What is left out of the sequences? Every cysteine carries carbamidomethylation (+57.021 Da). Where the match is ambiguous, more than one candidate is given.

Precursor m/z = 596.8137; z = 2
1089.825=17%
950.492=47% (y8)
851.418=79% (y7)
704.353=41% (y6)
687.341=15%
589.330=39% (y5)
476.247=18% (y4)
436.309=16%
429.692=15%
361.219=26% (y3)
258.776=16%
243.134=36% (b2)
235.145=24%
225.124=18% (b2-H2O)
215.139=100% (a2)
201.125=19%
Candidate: EIVFDLDVSR 0.99
PTMs: none
Molecular formula: C53H85N13O18
Calculated mass: 1191.6136 Da
Matched intensity: 77%
From protein: PKHD-type hydroxylase SYNPCC7002_A2658 (SYNPCC7002_A2658, B1XLW1)
Location: 181-190
Stretches of unproven order: E1-I2, V8-R10

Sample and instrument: Organisms in this study: Synechococcus sp. and Picosynechococcus sp. PCC 7002. Sample conditions: strain: PCC 7002; material: cells; medium: A+ medium, 37 °C, continuous light; treatment: biotin-phenol 2.5 mM 30 min then H2O2 10 mM 1 min (APEX2 labelling); extract: streptavidin enrichment of biotinylated proteins, on-bead trypsin digest. The peptides result from digestion with trypsin. Acquisition was done on Q Exactive HF-X. Where isotope peaks gave a fragment's charge, it was converted to its singly charged m/z.